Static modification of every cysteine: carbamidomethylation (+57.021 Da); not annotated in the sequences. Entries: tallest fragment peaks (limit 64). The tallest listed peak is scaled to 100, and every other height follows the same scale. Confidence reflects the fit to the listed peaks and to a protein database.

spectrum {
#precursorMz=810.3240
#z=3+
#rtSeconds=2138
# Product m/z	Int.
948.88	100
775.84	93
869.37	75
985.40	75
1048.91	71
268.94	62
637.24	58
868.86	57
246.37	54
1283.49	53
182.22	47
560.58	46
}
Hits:
1. TACEACGEPAVKDGESCASCGGR - 0.60
Ions assigned: 775.84 [y15(2+)] | 868.86 [y17(2+)] | 869.37 [y17(2+)+i] | 948.88 [y18(2+)] | 1048.91 [y20(2+)] | 1283.49 [y12]

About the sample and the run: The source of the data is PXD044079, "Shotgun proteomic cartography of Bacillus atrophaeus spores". Sampled organism(s): Bacillus atrophaeus ATCC 9372. Conditions of this sample: strain: ATCC 9372; material: spores; extract: SDS-PAGE single band, trypsin digest. The digestion used trypsin. Instrument used: Q Exactive HF.